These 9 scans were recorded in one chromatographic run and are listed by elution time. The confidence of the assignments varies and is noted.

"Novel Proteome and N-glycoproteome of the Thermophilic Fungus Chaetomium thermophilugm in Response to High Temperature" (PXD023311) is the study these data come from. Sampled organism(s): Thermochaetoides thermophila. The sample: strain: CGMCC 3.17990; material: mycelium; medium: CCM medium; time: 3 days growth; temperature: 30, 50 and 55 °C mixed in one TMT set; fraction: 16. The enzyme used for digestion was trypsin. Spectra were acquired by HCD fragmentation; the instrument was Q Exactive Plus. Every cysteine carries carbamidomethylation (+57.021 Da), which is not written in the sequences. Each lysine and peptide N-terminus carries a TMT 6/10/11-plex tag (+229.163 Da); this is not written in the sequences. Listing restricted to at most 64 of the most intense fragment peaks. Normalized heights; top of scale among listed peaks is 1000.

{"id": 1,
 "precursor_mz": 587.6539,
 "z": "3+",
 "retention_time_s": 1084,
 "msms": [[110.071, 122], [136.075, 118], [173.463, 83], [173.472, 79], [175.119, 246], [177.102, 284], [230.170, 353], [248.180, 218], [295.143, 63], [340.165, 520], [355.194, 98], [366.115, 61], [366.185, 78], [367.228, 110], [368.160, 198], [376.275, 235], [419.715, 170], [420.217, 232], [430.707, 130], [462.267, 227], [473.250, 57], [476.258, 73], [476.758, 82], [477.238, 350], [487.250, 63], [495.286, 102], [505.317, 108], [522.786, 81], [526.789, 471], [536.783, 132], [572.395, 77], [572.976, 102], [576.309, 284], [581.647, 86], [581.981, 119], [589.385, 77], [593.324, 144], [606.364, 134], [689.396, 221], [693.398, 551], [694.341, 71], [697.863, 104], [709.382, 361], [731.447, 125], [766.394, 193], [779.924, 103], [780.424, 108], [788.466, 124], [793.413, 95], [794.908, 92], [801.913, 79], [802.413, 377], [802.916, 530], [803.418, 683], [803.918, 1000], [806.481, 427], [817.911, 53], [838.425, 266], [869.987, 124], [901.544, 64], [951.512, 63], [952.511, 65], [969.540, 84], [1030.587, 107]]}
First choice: HQVDEIVLVGGSTR with a sodium ion in place of a proton (+21.982 Da); the site is not settled, probable
From protein: Ribosome-associated molecular chaperone SSB1 (SSB1, G0SCU5) | Species: Chaetomium thermophilum
Peak annotations: 110.071 immonium H, 175.119 y(1), 230.170 tag ion, 355.194 b(4)²⁺, 367.228 b(1), 420.217 y(4), 430.707 b(5)²⁺, 477.238 y(5), 487.250 b(6)²⁺, 495.286 b(2), 526.789 y(10)²⁺, 536.783 b(7)²⁺, 576.309 y(6), 581.647 prec-H2O³⁺, 581.981 prec-NH3³⁺, 593.324 b(8)²⁺, 689.396 y(7), 697.863 y(13)²⁺, 709.382 b(4), 788.466 y(8), 901.544 y(9)

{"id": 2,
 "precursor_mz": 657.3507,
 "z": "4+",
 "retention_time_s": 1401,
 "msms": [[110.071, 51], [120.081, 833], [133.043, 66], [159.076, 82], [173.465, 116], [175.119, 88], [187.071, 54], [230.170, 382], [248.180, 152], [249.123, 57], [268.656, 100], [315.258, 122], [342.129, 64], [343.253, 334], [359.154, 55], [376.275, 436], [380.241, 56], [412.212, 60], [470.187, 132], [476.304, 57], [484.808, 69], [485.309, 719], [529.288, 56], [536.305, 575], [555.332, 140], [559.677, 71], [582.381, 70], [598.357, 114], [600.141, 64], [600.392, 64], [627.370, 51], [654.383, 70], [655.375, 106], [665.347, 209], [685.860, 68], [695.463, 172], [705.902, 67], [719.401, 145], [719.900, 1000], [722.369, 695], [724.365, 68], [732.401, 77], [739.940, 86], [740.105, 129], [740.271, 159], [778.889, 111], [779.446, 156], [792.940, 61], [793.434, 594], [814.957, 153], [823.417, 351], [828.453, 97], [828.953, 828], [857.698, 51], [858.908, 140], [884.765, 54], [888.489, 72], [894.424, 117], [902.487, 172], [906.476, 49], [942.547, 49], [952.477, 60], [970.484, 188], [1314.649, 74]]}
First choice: IPDGKPENQ[Deamidated]FAFTGECK, possible; alternatively IPDGKPEN[Deamidated]QFAFTGECK, unlikely
Too few site-determining ions to place the modification firmly.
From protein: Inorganic pyrophosphatase (CTHT_0054290, G0SBP3) | Species: Chaetomium thermophilum
Peak annotations, taking the likeliest candidate: 120.081 immonium F, 133.043 immonium C(cam), 159.076 int. TG, 187.071 int. GE, 230.170 tag ion, 249.123 int. FT, 268.656 y(2)²⁺, 315.258 a(1), 343.253 b(1), 376.275 y(1), 412.212 y(5)²⁺, 470.187 int. PENQ[Deamidated], 476.304 b(5)-H2O²⁺, 485.309 b(5)²⁺, 536.305 y(2), 555.332 b(3), 598.357 b(7)²⁺, 655.375 b(8)²⁺, 665.347 y(3), 719.900 b(9)²⁺, 722.369 y(4), 793.434 b(10)²⁺, 823.417 y(5), 828.953 b(11)²⁺, 902.487 b(12)²⁺, 952.477 y(6)-H2O, 970.484 y(6)

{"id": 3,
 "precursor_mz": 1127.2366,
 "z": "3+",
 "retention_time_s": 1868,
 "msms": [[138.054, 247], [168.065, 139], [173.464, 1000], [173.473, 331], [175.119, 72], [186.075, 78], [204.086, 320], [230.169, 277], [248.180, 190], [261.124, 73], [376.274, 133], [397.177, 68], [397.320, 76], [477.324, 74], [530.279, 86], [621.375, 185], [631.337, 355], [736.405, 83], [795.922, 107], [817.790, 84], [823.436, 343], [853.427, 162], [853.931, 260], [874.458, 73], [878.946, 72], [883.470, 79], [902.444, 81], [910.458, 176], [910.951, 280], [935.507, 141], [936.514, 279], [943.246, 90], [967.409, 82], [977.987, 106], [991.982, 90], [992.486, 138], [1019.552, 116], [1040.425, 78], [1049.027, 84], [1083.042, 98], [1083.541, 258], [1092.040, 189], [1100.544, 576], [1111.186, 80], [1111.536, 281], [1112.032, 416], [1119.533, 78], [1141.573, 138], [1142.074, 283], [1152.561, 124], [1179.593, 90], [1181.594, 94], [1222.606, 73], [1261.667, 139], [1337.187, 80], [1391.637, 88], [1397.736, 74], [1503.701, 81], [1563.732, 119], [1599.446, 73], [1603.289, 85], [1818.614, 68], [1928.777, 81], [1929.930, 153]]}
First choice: RNEYQLIDITDDN[Deamidated]YLSLM[Oxidation]LSDGSTK, likely; alternatively RNEYQLIDITDDNYLSLM[Oxidation]LSDGSTK picked at isotope +1, unlikely
The 1 Da shift has two readings: isotope or deamidation.
Peak annotations, taking the likeliest candidate: 230.169 tag ion, 376.274 y(1), 477.324 y(2), 621.375 y(4), 631.337 b(8)²⁺, 736.405 y(5), 795.922 b(11)²⁺, 823.436 y(6), 853.427 b(12)²⁺, 853.931 b(12)²⁺+i, 902.444 b(13)-NH3²⁺, 910.951 b(13)²⁺, 936.514 y(7), 992.486 b(14)²⁺, 1019.552 y(8)-CH4SO, 1049.027 b(15)²⁺, 1083.541 y(8), 1179.593 y(9)-NH3, 1222.606 b(18)²⁺, 1261.667 b(8)

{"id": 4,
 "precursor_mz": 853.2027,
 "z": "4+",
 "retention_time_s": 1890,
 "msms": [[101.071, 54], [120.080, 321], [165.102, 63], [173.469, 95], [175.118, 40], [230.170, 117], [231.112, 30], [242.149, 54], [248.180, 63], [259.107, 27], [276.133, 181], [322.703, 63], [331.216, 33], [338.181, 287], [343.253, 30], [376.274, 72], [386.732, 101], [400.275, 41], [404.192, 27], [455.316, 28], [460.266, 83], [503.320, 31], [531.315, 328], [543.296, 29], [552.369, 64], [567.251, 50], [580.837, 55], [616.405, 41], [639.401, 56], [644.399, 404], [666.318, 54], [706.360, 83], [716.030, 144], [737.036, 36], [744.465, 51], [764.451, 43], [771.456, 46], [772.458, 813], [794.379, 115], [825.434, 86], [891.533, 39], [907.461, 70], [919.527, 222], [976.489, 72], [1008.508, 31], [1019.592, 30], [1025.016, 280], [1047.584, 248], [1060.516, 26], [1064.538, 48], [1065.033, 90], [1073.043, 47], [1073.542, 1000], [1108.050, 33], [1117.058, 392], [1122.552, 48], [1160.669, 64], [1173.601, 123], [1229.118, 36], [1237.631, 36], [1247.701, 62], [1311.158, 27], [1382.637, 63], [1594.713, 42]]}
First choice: IGMIQFQLSP[Oxidation]PKPDMENTIQVNDYR picked at isotope +1, likely
Peak annotations: 101.071 immonium Q, 120.080 immonium F, 175.118 y(1), 230.170 tag ion, 242.149 int. IQ, 276.133 int. QF, 338.181 y(2), 343.253 b(1), 400.275 b(2), 404.192 int. QFQ, 455.316 int. PK, 503.320 a(3), 531.315 b(3), 552.369 int. PKP, 567.251 y(4), 616.405 a(4), 644.399 b(4), 666.318 y(5), 744.465 a(5), 772.458 b(5), 794.379 y(6), 891.533 a(6), 907.461 y(7), 919.527 b(6), 976.489 y(14)²⁺, 1008.508 y(8), 1019.592 a(7), 1025.016 y(15)²⁺, 1047.584 b(7), 1122.552 y(9), 1160.669 b(8), 1247.701 b(9), 1382.637 y(11), 1594.713 y(13)

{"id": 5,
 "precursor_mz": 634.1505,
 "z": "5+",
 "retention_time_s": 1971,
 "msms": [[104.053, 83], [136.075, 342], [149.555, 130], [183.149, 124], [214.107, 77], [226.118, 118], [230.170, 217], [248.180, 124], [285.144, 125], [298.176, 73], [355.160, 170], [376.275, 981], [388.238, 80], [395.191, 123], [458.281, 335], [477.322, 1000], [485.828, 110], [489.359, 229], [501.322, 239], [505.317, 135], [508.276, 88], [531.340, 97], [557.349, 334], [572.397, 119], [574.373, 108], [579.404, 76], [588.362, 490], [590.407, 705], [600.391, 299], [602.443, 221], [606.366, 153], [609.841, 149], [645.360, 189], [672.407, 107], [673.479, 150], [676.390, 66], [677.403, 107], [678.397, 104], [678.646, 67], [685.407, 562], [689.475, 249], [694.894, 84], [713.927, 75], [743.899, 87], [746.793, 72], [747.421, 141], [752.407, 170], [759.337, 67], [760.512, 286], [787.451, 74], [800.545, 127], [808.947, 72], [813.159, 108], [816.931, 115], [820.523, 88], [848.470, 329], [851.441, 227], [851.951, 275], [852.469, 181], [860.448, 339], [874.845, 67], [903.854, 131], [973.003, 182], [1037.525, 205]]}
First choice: VEVQYLGQTHTFSPQEISAMVLTK picked at isotope +2, confident
Monoisotopic mass: 3163.6993 Da | From protein: Ribosome-associated molecular chaperone SSB1 (SSB1, G0SCU5) | Species: Chaetomium thermophilum
Peak annotations: 104.053 immonium M, 136.075 immonium Y, 226.118 int. PQ, 230.170 tag ion, 355.160 int. PQE, 376.275 y(1), 458.281 b(2), 477.322 y(2), 557.349 b(3), 572.397 y(3)-H2O, 590.407 y(3), 685.407 b(4), 689.475 y(4), 816.931 b(12)²⁺, 820.523 y(5), 848.470 b(5), 851.441 b(13)-H2O²⁺, 860.448 b(13)²⁺, 973.003 b(15)²⁺, 1037.525 b(16)²⁺

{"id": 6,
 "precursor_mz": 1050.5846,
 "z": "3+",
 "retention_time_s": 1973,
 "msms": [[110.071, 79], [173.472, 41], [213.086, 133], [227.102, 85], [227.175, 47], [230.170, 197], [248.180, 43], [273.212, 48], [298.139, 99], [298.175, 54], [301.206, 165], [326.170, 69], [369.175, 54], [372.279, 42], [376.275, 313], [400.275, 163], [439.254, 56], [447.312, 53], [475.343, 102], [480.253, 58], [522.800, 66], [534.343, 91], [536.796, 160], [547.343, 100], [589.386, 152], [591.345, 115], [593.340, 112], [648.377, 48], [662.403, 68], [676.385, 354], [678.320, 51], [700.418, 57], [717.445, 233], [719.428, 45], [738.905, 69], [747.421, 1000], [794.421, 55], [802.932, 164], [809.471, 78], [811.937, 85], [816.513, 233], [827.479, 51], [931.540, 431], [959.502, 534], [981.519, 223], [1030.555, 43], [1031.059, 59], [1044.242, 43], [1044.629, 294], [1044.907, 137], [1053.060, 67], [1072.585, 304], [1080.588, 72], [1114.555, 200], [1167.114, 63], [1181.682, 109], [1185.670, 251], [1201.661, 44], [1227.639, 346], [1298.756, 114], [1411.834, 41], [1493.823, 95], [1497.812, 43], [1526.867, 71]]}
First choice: AVFEAPDILLLDEPTNHLDVQNVK picked at isotope +1, confident
Monoisotopic mass: 3147.7222 Da | From protein: Elongation factor 3 (CTHT_0030910, G0S468) | Species: Chaetomium thermophilum
Peak annotations: 110.071 immonium H, 213.086 int. PD, 227.102 int. EP, 227.175 int. IL, 230.170 tag ion, 273.212 a(1), 298.139 int. EAP, 301.206 b(1), 326.170 int. PDI, 372.279 a(2), 376.275 y(1), 400.275 b(2), 439.254 int. PDIL, 475.343 y(2), 547.343 b(3), 589.386 y(3), 591.345 y(8)²⁺, 676.385 b(4), 678.320 int. PTNHLD, 700.418 y(4)-NH3, 717.445 y(4), 719.428 a(5), 738.905 y(11)-NH3²⁺, 747.421 b(5), 802.932 y(12)-H2O²⁺, 811.937 y(12)²⁺, 816.513 y(5), 931.540 y(6), 959.502 b(7), 1030.555 y(16)-NH3²⁺, 1031.059 y(16)-NH3²⁺+i, 1044.242 prec-H2O³⁺, 1044.629 y(7), 1053.060 b(17)²⁺, 1072.585 b(8), 1167.114 b(19)²⁺, 1181.682 y(8), 1185.670 b(9), 1201.661 y(19)²⁺, 1298.756 b(10), 1411.834 b(11), 1493.823 y(11), 1526.867 b(12)

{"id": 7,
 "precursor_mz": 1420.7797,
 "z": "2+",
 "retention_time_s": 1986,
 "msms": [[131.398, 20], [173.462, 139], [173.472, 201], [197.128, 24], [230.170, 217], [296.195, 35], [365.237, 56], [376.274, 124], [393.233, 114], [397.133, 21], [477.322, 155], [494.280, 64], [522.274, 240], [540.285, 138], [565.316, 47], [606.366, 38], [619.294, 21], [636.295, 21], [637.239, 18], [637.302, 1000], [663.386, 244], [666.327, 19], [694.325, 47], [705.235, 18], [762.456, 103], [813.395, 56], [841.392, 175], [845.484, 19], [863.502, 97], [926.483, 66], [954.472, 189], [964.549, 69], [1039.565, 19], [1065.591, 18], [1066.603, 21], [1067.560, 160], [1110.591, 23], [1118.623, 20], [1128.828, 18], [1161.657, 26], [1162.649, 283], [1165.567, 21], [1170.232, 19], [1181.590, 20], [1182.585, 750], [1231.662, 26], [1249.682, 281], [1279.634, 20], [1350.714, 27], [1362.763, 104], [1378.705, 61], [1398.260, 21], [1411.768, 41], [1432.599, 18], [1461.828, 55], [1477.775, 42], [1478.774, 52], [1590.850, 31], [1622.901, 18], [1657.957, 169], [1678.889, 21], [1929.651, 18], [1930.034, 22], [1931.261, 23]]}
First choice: YEN[Deamidated]GFILDPVVISPTTTVGETK picked at isotope +1, probable
Monoisotopic mass: 2838.5308 Da | From protein: Inosine-5'-monophosphate dehydrogenase (CTHT_0060430, G0SF13) | Species: Chaetomium thermophilum
Peak annotations: 197.128 int. PV, 230.170 tag ion, 296.195 int. PVV, 365.237 a(1), 376.274 y(1), 393.233 b(1), 477.322 y(2), 494.280 a(2), 522.274 b(2), 606.366 y(3), 619.294 b(3)-H2O, 637.302 b(3), 663.386 y(4), 666.327 a(4), 694.325 b(4), 762.456 y(5), 813.395 a(5), 841.392 b(5), 845.484 y(6)-H2O, 863.502 y(6), 926.483 a(6), 954.472 b(6), 964.549 y(7), 1039.565 a(7), 1065.591 y(8), 1066.603 y(8)+i, 1067.560 b(7), 1162.649 y(9), 1165.567 b(8)-NH3, 1182.585 b(8), 1231.662 y(10)-H2O, 1249.682 y(10), 1279.634 b(9), 1350.714 a(10), 1362.763 y(11), 1378.705 b(10), 1411.768 prec-NH3²⁺, 1461.828 y(12), 1477.775 b(11), 1478.774 b(11)+i, 1590.850 b(12), 1657.957 y(14)

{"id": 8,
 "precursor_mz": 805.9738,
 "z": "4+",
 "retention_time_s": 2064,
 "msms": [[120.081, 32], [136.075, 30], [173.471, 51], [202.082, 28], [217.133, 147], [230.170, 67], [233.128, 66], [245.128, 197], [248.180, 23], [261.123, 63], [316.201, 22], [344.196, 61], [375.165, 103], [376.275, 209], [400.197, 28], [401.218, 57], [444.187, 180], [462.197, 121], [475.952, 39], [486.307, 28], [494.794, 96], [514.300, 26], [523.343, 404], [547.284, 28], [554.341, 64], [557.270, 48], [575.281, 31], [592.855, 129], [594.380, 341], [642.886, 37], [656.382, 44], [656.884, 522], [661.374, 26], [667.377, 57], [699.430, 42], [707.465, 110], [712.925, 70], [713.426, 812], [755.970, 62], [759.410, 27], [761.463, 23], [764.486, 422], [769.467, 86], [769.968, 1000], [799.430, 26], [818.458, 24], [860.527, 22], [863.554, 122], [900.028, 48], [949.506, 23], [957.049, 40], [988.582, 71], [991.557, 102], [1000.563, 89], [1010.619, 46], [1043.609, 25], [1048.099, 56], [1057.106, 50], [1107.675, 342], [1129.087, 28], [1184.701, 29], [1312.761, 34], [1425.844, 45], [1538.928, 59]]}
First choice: SKGEQPVQLLPYNSLPFVGLAFK picked at isotope +1, confident
Monoisotopic mass: 3218.8676 Da | From protein: Elongation factor G, mitochondrial (MEF1, G0SBX5) | Species: Chaetomium thermophilum
Peak annotations: 120.081 immonium F, 136.075 immonium Y, 202.082 int. NS, 217.133 int. PF-CO, 230.170 tag ion, 233.128 int. PY-CO, 245.128 int. PF, 261.123 int. PY, 344.196 int. PFV, 375.165 int. PYN, 376.275 y(1), 401.218 int. PFVG, 462.197 int. PYNS, 494.794 b(5)²⁺, 514.300 int. PFVGL, 523.343 y(2), 554.341 y(8)²⁺, 575.281 int. PYNSL, 592.855 b(7)²⁺, 594.380 y(3), 656.884 b(8)²⁺, 707.465 y(4), 713.426 b(9)²⁺, 764.486 y(5), 769.968 b(10)²⁺, 860.527 b(4), 863.554 y(6), 900.028 b(12)²⁺, 957.049 b(13)²⁺, 988.582 b(5), 991.557 b(14)-H2O²⁺, 1000.563 b(14)²⁺, 1010.619 y(7), 1048.099 b(15)-H2O²⁺, 1057.106 b(15)²⁺, 1107.675 y(8), 1184.701 b(7), 1312.761 b(8), 1425.844 b(9), 1538.928 b(10)

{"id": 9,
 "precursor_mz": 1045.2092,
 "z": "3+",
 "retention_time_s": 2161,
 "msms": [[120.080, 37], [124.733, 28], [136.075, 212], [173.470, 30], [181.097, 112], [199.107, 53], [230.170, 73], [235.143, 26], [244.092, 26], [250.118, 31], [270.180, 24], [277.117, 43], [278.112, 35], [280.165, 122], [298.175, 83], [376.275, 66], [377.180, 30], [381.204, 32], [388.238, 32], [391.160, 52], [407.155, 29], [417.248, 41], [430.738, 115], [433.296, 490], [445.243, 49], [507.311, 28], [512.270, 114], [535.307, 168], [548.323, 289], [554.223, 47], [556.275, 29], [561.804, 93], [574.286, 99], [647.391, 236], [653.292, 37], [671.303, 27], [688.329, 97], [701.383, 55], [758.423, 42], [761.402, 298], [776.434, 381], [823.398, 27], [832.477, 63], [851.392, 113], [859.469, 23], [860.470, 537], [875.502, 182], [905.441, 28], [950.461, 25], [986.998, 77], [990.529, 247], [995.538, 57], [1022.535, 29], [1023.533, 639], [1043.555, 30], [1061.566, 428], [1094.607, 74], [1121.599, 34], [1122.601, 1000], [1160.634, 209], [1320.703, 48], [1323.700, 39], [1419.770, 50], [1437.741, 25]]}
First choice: GTFPEVYVPTVFENYVADVEVDGK picked at isotope +1, confident
Monoisotopic mass: 3131.6109 Da | From protein: GTP-binding protein rho1-like protein (CTHT_0013650, G0S1H8) | Species: Chaetomium thermophilum
Peak annotations: 120.080 immonium F, 136.075 immonium Y, 181.097 int. PT-H2O, 199.107 int. PT, 230.170 tag ion, 244.092 int. EN, 250.118 int. NY-CO, 277.117 int. FE, 278.112 int. NY, 280.165 int. VPT-H2O, 298.175 int. VPT, 376.275 y(1), 377.180 int. NYV, 388.238 b(2), 391.160 int. FEN, 407.155 int. ENY, 433.296 y(2), 445.243 int. PTVF, 507.311 a(3), 535.307 b(3), 548.323 y(3), 554.223 int. FENY, 574.286 int. PTVFE, 647.391 y(4), 688.329 int. PTVFEN, 758.423 y(5)-H2O, 761.402 b(5), 776.434 y(5), 832.477 a(6), 860.470 b(6), 875.502 y(6), 990.529 y(7), 995.538 a(7), 1023.533 b(7), 1043.555 y(8)-H2O, 1061.566 y(8), 1094.607 a(8), 1122.601 b(8), 1160.634 y(9), 1320.703 b(10), 1323.700 y(10), 1419.770 b(11), 1437.741 y(11)